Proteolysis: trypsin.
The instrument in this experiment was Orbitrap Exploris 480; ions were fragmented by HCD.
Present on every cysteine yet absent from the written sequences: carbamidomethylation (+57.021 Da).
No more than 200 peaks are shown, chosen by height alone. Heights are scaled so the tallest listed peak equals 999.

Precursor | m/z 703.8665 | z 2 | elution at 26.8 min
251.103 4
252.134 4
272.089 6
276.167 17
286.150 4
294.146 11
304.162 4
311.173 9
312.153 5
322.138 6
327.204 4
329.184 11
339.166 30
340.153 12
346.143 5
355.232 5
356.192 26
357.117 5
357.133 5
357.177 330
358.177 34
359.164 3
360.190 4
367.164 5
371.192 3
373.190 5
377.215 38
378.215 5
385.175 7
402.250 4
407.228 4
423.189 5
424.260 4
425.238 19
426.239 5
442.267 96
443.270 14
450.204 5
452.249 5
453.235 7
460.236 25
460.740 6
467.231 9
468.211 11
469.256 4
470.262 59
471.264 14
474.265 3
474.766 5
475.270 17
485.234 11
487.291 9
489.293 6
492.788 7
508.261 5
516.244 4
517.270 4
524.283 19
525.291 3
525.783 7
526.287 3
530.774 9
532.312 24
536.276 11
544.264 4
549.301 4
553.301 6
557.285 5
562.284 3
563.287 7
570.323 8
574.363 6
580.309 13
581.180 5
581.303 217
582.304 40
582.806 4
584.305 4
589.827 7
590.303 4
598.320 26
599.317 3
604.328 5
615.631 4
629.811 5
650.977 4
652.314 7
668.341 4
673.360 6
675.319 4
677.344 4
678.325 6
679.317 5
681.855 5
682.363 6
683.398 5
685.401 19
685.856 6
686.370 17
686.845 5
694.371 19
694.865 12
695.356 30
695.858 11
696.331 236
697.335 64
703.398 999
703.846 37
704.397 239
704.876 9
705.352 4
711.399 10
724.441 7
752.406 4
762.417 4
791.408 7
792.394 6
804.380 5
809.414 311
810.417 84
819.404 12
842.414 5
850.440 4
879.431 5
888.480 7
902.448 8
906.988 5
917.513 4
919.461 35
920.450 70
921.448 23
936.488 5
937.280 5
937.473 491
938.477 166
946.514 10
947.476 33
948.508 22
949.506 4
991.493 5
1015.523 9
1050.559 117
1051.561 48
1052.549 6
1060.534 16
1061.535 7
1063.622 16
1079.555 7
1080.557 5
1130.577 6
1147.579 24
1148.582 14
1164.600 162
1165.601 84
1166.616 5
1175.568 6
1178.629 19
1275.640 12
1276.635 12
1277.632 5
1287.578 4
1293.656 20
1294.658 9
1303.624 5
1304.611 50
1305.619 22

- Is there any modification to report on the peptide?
  No modifications to list.

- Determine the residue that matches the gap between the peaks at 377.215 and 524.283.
  Peak-to-peak difference 147.068; matches phenylalanine (F), residue mass 147.068.

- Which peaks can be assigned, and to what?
  276.17	y_2 +TR
377.22	y_3 +T
524.28	y_4 +F
581.30	y_5 +G
696.33	y_6 +D
809.41	y_7 +L
937.47	y_8 +Q
1050.56	y_9 +I
525.78	y_9++
1164.60	y_10 +N
357.18	b_3 +LEN
470.26	b_4 +I
598.32	b_5 +Q
711.40	b_6 +L
360.19	y_3-NH3
678.33	y_6-H2O
791.41	y_7-H2O
792.39	y_7-NH3
919.46	y_8-H2O
920.45	y_8-NH3
460.24	y_8-H2O++
517.27	y_9-NH3++
1147.58	y_10-NH3
1275.64	y_11-H2O
339.17	b_3-H2O
340.15	b_3-NH3
452.25	b_4-H2O
453.24	b_4-NH3
580.31	b_5-H2O
694.37	b_6-NH3
329.18	a_3
442.27	a_4
570.32	a_5
695.36	parent-NH3++
355.23	internal IQL
356.19	internal NIQ
485.23	internal ENIQ
358.18	b_3 M+1
443.27	a_4 M+1
460.74	y_8-H2O++ M+1
471.26	b_4 M+1
525.29	y_4 M+1
526.29	y_9++ M+1
582.30	y_5 M+1
599.32	b_5 M+1
695.86	parent-NH3++ M+1
697.34	y_6 M+1
810.42	y_7 M+1
921.45	y_8-NH3 M+1
938.48	y_8 M+1
1051.56	y_9 M+1
1148.58	y_10-NH3 M+1
1165.60	y_10 M+1
1276.64	y_11-H2O M+1
1277.63	y_11-H2O M+2

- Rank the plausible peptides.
  LENIQLDGFTTR
Certainty: confident, 99%
Competing matches: -

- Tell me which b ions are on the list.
  b3, b4, b5 and b6.

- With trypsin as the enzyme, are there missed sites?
  No.

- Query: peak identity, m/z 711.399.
  m/z 711.399 is identified as b_6, representing the first 6 residues (LENIQL), charge 1+.